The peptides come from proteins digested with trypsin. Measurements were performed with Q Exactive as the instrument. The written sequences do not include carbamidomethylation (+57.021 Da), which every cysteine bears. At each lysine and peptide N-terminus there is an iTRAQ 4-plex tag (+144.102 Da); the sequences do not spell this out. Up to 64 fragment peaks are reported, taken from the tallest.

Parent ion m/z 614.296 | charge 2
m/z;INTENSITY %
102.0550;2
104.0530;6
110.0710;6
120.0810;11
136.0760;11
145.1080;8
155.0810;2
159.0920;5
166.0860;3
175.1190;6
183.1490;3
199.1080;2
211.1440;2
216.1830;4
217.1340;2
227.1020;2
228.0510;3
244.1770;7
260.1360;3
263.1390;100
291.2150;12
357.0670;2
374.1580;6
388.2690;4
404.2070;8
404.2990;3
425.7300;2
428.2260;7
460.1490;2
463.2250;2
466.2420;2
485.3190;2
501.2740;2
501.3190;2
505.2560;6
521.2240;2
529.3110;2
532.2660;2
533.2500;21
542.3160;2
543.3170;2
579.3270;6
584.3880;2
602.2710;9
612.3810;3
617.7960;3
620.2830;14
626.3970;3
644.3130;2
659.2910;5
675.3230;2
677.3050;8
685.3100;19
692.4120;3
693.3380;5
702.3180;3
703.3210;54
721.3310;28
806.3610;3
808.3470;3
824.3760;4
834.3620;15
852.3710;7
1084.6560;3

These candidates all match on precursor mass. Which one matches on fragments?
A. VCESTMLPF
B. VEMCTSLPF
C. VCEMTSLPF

Option A, VCESTMLPF. In terms of matched b and y ions, the counts are 9 for A, 4 for B and 7 for C.

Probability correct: 0.99
What each peak is: y1 at 166.0860 | y2 at 263.1390 | y7 at 824.3760 | b1 at 244.1770 | b2 at 404.2070 | b3 at 533.2500 | b4 at 620.2830 | b5 at 721.3310 | b6 at 852.3710 | b4-H2O at 602.2710 | b5-H2O at 703.3210 | b6-H2O at 834.3620 | a1 at 216.1830 | a3 at 505.2560 | a5 at 693.3380 | int. LP-CO at 183.1490 | int. LP at 211.1440 | imm(E) at 102.0550 | imm(M) at 104.0530 | imm(F) at 120.0810 | tag ion at 145.1080